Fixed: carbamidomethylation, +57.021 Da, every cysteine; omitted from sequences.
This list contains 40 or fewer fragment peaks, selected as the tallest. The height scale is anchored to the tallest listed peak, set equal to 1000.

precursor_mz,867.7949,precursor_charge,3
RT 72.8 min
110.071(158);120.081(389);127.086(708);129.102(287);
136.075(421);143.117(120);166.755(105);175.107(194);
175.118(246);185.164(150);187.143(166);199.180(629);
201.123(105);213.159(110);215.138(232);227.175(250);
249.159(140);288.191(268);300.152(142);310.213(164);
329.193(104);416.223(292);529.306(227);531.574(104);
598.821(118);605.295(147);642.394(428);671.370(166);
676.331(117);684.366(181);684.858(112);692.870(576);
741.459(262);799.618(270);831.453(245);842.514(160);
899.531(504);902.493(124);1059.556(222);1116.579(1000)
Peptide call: ILTFDQLALDSPK[+43.0058]GCGTVLLSGPR, 0.99
Modifications: carbamylation on K13
Calculated monoisotopic mass: 2600.3632 Da
Bond coverage: 14 of 23
Taxon: Homo sapiens
Neutral mass: 2600.363 Da
Residues the ladder does not order: T3-L7, L9-S11, P12-K13, G22-P23
Ion assignments: 120.081 immonium F | 175.118 y1 | 185.164 int VL-CO | 187.143 int LT-CO | 199.180 a2 | 201.123 int TV | 213.159 int VL | 215.138 int LT | 227.175 b2 | 300.152 int ALD | 310.213 b3-H2O | 329.193 y3 | 416.223 y4 | 529.306 y5 | 642.394 y6 | 684.366 y13-NH3^2+ | 692.870 y13^2+ | 741.459 y7 | 831.453 b7 | 842.514 y8 | 899.531 y9 | 902.493 b8 | 1059.556 y10 | 1116.579 y11

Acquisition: The sample was prepared from Homo sapiens. The sample: clinical group: histologically normal; time: adult; material: CD4+ T cells; extract: SDS-PAGE gel protein fractionation; method: gel fractionation, LTQ Orbitrap Velos; fraction: 05. Enzyme used for proteolysis: trypsin. Fragmentation method: HCD.